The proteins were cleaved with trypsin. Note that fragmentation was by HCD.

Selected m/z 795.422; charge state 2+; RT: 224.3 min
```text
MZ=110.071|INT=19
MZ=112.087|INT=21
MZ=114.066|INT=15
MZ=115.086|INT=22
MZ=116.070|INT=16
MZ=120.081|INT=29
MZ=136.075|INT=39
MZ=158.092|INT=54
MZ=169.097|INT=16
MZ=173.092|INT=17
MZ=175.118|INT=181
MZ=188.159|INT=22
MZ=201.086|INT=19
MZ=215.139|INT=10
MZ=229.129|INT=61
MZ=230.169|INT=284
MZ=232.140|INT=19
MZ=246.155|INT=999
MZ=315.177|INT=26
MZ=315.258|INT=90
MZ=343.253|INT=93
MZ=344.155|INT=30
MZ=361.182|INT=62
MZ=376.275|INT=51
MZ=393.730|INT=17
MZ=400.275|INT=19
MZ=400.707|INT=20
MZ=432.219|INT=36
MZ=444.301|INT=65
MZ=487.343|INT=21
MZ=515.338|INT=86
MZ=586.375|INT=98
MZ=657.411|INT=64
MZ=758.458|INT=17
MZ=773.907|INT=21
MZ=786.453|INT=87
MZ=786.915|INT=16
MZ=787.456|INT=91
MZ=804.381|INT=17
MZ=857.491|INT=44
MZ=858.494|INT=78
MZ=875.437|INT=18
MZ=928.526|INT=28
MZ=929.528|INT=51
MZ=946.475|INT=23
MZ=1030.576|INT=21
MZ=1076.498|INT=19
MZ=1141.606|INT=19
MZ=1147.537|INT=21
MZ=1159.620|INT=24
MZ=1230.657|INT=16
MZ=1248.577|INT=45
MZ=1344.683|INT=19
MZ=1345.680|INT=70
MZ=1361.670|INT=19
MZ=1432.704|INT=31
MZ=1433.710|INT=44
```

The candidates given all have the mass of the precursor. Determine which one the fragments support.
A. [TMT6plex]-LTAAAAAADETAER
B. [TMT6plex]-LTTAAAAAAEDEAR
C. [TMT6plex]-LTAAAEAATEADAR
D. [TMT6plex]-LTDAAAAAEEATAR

[TMT6plex]-LTAAAEAATEADAR, candidate C. How many b and y ions does each candidate match? 6 for A, 6 for B, 14 for C and 5 for D.

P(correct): 0.99
Ion assignments:
112.09: immonium R-NH3
158.09: y1-NH3
173.09: internal TA
175.12: y1
201.09: internal AE
229.13: y2-NH3
230.17: cleaved tag
246.16: y2
315.26: a1
343.25: b1
344.16: y3-NH3
361.18: y3
432.22: y4
444.30: b2
487.34: a3
515.34: b3
586.38: b4
657.41: b5
758.46: a6
786.45: b6
804.38: y8
857.49: b7
928.53: b8
1344.68: b12